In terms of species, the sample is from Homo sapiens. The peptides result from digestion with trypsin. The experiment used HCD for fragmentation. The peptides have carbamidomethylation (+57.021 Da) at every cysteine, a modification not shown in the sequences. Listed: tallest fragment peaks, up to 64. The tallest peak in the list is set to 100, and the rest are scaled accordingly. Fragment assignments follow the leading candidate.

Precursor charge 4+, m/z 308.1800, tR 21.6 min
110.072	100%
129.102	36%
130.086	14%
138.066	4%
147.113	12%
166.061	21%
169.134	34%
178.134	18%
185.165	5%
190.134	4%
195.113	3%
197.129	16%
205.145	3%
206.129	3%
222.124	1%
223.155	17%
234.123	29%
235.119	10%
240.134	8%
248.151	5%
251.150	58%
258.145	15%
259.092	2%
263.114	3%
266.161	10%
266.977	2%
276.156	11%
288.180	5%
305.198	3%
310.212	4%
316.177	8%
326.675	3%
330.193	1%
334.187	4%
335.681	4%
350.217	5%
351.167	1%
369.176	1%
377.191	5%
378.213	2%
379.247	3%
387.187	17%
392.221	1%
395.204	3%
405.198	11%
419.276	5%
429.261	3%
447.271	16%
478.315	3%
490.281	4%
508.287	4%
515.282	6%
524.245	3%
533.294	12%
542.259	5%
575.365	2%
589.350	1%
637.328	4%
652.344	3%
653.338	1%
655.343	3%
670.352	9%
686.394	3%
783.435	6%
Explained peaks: y1 +K 147.11, y2 +E 276.16, y3 +E 405.20, y4 +K 533.29, y5 +H 670.35, y5^2 335.68, y6 +L 783.44, y6^2 392.22, y8^2 +PV 490.28, b2 +LH 251.15, b4 +PV 447.27, y1-18 129.10, y1-17 130.09, y2-18 258.15, y3-18 387.19, y4-18 515.28, y5-18 652.34, y5-18^2 326.68, b3-18 330.19, b4-18 429.26, a2 223.16, a4 419.28, internal PV-28 169.13, internal PV 197.13, internal HP 235.12, internal EE 259.09, internal HK 266.16, internal PVL 310.21, internal HPV 334.19, internal VLH 350.22, internal HKE-18 377.19, internal LHK 379.25, internal HKE 395.20, internal VLHK 478.32, internal LHKE 508.29, internal HKEE 524.25, internal PVLHK 575.37, immonium H 110.07
Putative peptide: LHPVLHKEEK (very strong)
Mods: none
Molecular formula: C56H92N16O15
Theoretical neutral mass: 1228.6928 Da
Mass error: -1.6 ppm
Cleavages seen: 7 of 9